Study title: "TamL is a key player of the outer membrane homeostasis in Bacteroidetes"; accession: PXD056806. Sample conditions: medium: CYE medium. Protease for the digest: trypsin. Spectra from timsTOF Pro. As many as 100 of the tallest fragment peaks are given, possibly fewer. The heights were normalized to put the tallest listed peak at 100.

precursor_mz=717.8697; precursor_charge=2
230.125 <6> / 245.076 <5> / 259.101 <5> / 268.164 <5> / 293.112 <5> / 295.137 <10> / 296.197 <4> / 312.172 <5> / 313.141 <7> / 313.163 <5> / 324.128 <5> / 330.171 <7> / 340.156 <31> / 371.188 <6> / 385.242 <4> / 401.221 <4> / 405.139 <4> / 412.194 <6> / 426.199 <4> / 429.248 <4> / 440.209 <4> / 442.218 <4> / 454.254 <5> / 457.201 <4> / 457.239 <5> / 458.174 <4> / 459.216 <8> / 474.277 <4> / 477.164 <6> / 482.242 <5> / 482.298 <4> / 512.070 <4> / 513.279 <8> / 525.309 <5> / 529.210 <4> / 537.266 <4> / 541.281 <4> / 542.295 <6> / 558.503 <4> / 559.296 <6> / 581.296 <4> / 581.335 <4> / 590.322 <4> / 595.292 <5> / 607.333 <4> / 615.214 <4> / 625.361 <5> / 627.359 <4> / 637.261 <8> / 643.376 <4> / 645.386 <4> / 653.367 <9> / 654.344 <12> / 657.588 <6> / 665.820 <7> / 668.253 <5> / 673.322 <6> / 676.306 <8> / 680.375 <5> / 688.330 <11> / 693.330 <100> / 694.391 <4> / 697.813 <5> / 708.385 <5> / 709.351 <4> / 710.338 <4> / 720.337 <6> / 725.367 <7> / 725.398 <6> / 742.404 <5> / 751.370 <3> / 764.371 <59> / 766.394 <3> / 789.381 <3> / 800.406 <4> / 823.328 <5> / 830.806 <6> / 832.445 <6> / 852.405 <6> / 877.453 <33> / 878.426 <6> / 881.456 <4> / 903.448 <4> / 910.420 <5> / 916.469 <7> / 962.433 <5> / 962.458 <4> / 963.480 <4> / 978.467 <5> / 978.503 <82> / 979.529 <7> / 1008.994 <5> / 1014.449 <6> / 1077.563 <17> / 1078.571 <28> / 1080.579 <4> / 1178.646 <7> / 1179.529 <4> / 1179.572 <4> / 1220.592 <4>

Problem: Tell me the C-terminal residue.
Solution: Arginine, symbol R.

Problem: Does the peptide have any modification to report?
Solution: No modifications to list.

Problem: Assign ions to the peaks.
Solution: 482.24 = y4; 693.33 = y6 +PN; 764.37 = y7 +A; 877.45 = y8 +L; 978.50 = y9 +T; 1077.56 = y10 +V; 259.10 = b3 +GNS; 457.24 = b5 +VV; 742.40 = b8 +TLA; 676.31 = y6-17; 340.16 = b4-18; 440.21 = b5-17; 653.37 = b7-18; 654.34 = b7-17; 429.25 = a5; 709.35 = precursor-17(2+); 385.24 = int. VTLA

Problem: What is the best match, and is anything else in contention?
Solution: GNSVVTLAPNSYGR
Probability: 0.99

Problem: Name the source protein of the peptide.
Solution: Do/DeqQ family serine protease (SAMN05444388_102658, A0A1M5JSQ4), residues 36 to 49.

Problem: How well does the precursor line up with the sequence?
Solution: The calculated m/z equals 717.8704; accordingly, the error equals -1.0 ppm.